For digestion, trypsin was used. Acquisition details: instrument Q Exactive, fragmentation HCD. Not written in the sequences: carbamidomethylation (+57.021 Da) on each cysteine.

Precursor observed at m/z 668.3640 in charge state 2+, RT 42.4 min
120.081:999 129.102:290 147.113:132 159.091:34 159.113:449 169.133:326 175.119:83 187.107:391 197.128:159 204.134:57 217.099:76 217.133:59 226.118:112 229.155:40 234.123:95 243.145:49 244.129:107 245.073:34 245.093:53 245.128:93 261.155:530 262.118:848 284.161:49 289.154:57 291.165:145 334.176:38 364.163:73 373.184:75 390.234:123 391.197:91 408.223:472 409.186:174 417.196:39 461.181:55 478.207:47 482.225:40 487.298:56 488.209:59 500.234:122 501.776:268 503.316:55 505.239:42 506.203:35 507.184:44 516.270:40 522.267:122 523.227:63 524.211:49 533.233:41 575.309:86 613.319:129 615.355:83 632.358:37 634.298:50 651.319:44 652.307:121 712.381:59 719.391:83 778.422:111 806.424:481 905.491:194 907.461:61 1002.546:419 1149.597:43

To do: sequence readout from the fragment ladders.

From precursor m/z 668.3640 and charge 2+, the neutral mass comes to 1334.713 Da.

y series, C-terminal residue first, counted from water plus a proton (19.018):
y1 147.113: +128.095 = K
y2 204.134: +57.021 = G
y3 291.165: +87.031 = S
y4 390.234: +99.069 = V
y5 503.316: +113.082 = L/I
y6 632.358: +129.042 = E
y7 719.391: +87.033 = S
y8 806.424: +87.033 = S
y9 905.491: +99.067 = V
y10 1002.546: +97.055 = P
Taking the last y ion from MH+ leaves 333.17 = an unresolved gap

With a proton (1.007) as the starting point, the b ladder from the N-terminus reads:
b2 187.107: +186.100 = a gap that may be S + V (this step gives no order)
b3 334.176: +147.069 = F

Combined: [186.100 Da]FPVSSELVSGK. These steps give only the mass of each gap. Read L as L or I.

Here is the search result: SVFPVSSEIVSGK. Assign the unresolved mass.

- SV: calculated 186.100, observed 186.100
The whole peptide comes to 1334.708 Da, against 1334.713 measured.

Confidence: 0.99
Marked peaks:
  120.081 Imm-F
  129.102 y1-H2O
  147.113 y1
  159.113 a2
  169.133 internal-PV-CO
  187.107 b2
  197.128 internal-PV
  204.134 y2
  217.133 internal-FP-CO
  226.118 internal-VSG-H2O
  244.129 internal-VSG
  245.128 internal-FP
  284.161 internal-PVS
  291.165 y3
  334.176 b3
  390.234 y4
  417.196 internal-SSEI
  500.234 internal-PVSSE
  501.776 y10²⁺
  503.316 y5
  575.309 y11²⁺
  613.319 internal-PVSSEI
  632.358 y6
  719.391 y7
  806.424 y8
  905.491 y9
  1002.546 y10